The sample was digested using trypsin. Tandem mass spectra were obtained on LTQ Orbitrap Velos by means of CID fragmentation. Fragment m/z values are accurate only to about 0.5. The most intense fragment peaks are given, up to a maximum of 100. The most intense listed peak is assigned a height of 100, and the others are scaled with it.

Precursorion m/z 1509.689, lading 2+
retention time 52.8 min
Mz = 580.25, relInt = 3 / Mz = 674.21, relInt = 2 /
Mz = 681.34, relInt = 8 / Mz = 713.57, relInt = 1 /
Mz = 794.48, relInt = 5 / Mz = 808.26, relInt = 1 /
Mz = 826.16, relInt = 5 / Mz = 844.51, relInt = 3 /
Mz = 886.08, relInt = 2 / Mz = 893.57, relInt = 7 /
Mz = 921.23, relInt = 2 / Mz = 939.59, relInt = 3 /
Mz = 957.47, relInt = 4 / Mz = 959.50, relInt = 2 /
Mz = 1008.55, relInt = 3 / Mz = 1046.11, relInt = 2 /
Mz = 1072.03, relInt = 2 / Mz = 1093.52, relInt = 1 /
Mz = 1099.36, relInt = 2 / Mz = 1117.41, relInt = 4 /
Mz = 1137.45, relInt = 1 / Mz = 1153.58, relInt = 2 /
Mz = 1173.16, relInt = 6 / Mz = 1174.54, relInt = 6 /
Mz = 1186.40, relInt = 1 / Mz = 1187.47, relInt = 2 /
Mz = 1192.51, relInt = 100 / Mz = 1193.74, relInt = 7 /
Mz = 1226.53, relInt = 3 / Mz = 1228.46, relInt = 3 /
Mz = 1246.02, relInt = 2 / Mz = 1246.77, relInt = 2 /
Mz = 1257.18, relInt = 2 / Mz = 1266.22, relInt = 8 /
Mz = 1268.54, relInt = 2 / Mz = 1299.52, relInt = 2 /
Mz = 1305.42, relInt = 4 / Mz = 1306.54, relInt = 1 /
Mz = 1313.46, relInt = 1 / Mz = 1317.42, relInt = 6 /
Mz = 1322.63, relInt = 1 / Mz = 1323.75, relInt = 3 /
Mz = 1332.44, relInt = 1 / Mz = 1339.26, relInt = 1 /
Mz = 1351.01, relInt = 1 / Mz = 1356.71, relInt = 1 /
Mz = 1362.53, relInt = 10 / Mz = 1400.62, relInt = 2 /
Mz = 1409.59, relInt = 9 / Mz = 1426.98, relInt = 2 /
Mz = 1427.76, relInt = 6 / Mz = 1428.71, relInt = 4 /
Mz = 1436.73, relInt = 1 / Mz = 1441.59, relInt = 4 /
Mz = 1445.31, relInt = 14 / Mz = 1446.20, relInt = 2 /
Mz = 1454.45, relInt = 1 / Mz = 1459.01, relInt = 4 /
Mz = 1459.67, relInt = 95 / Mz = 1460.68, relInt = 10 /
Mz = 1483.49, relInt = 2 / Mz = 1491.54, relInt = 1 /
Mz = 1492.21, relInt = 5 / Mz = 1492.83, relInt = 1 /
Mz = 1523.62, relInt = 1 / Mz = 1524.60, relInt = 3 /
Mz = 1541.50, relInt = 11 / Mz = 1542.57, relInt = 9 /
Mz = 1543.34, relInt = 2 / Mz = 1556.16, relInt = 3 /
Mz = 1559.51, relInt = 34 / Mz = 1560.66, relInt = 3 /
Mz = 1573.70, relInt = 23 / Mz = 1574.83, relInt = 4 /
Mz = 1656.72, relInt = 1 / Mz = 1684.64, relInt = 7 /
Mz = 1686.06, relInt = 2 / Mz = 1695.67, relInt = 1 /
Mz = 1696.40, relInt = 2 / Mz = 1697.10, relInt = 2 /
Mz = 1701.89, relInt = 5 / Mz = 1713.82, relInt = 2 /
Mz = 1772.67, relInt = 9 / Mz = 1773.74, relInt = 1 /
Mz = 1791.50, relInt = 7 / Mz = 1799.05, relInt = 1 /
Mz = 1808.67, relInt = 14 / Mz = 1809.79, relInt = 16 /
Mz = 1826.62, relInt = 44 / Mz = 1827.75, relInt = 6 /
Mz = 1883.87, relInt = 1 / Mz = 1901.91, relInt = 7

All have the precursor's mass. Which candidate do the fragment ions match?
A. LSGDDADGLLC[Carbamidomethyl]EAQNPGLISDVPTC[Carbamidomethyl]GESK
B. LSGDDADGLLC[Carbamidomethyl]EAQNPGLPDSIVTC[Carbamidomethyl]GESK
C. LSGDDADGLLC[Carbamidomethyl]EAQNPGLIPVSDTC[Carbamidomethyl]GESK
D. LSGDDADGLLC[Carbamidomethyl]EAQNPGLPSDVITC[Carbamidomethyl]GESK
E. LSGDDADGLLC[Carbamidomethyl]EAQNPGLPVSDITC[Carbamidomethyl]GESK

D = LSGDDADGLLC[Carbamidomethyl]EAQNPGLPSDVITC[Carbamidomethyl]GESK. Matched b and y ions: 25 for A, 26 for B, 25 for C, 28 for D and 26 for E.

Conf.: confident
Ions assigned: y5 at 580.25; y6 at 681.34; y7 at 794.48; b9-H2O at 826.16; b9 at 844.51; y8 at 893.57; b10 at 957.47; y9 at 1008.55; b11 at 1117.41; y22^2 at 1173.16; y11-H2O at 1174.54; y11 at 1192.51; b12-H2O at 1228.46; y24^2 at 1266.22; b13-H2O at 1299.52; y12 at 1305.42; y12 isotope at 1306.54; b13 at 1317.42; y25^2 at 1323.75; y13 at 1362.53; y27^2 at 1409.59; y14-H2O at 1441.59; b14 at 1445.31; b14 isotope at 1446.20; y14 at 1459.67; y14 isotope at 1460.68; b15-H2O at 1541.50; b15 at 1559.51; b15 isotope at 1560.66; y15 at 1573.70; y15 isotope at 1574.83; y16-NH3 at 1684.64; y16 at 1701.89; b17 at 1713.82; y17 at 1772.67; y17 isotope at 1773.74; b18-H2O at 1808.67; b18 at 1826.62; b18 isotope at 1827.75; y18 at 1901.91